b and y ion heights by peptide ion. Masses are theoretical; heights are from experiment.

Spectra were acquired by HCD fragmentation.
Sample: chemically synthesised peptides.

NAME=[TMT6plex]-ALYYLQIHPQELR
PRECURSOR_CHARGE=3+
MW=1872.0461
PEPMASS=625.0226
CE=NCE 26
mass/charge | relative abundance | label
175.119 | 6 | y1
288.203 | 32 | y2
301.207 | 3 | b1
321.682 | 5 | y5++
390.212 | 26 | y6++
414.291 | 2 | b2
417.246 | 1 | y3
446.754 | 6 | y7++
510.783 | 2 | y8++
545.304 | 2 | y4
567.325 | 4 | y9++
577.355 | 12 | b3
616.355 | 45 | b8++
642.357 | 100 | y5
728.911 | 3 | b10++
730.388 | 2 | y11++
740.418 | 34 | b4
779.416 | 41 | y6
793.432 | 53 | b11++
849.974 | 9 | b12++
853.502 | 17 | b5
892.500 | 14 | y7
981.561 | 33 | b6
1020.559 | 6 | y8
1094.645 | 28 | b7
1231.704 | 3 | b8

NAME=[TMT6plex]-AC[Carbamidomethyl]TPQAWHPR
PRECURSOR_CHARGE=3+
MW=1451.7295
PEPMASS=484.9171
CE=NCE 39
mass/charge | relative abundance | label
175.119 | 21 | y1
205.119 | 8 | y3++
272.172 | 64 | y2
298.159 | 3 | y4++
301.207 | 30 | b1
409.231 | 32 | y3
446.233 | 3 | y7++
461.238 | 68 | b2
562.286 | 100 | b3
595.310 | 38 | y4
666.347 | 53 | y5
787.397 | 13 | b5
794.406 | 18 | y6
858.434 | 11 | b6
891.458 | 13 | y7
1044.513 | 1 | b7

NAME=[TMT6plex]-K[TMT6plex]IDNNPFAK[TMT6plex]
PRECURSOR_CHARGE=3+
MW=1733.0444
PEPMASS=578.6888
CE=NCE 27
mass/charge | relative abundance | label
294.218 | 3 | b1++
346.221 | 19 | y4++
350.760 | 4 | b2++
376.276 | 14 | y1
408.273 | 100 | b3++
447.313 | 19 | y2
465.295 | 14 | b4++
522.316 | 87 | b5++
570.843 | 13 | b6++
594.381 | 13 | y3
644.377 | 20 | b7++
679.895 | 9 | b8++
691.434 | 38 | y4
805.477 | 4 | y5
919.520 | 23 | y6
1043.625 | 7 | b5

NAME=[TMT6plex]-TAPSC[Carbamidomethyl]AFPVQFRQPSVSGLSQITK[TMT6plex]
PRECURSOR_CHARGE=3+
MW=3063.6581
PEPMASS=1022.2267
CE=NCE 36
mass/charge | relative abundance | label
331.218 | 69 | b1
376.276 | 67 | y1
402.255 | 100 | b2
403.253 | 12 | y5++
477.323 | 53 | y2
499.308 | 2 | b3
586.340 | 9 | b4
590.407 | 22 | y3
746.370 | 12 | b5
796.416 | 20 | b12++
805.498 | 22 | y5
815.478 | 7 | y13++
817.408 | 44 | b6
860.446 | 11 | b13++
889.012 | 7 | y14++
918.582 | 6 | y6
952.488 | 4 | b15++
953.041 | 9 | y15++
964.476 | 59 | b7
975.604 | 16 | y7
1002.022 | 3 | b16++
1051.102 | 41 | y17++
1062.636 | 24 | y8
1074.049 | 4 | b18++
1124.636 | 12 | y18++
1130.591 | 9 | b19++
1160.155 | 11 | y19++
1160.597 | 23 | b9
1174.107 | 8 | b20++
1238.136 | 17 | b21++
1240.170 | 4 | y20++
1248.736 | 4 | y10
1283.686 | 8 | y21++
1288.656 | 7 | b10
1294.678 | 8 | b22++
1332.213 | 68 | y22++
1345.202 | 6 | b23++
1345.789 | 38 | y11
1367.731 | 23 | y23++
1473.847 | 7 | y12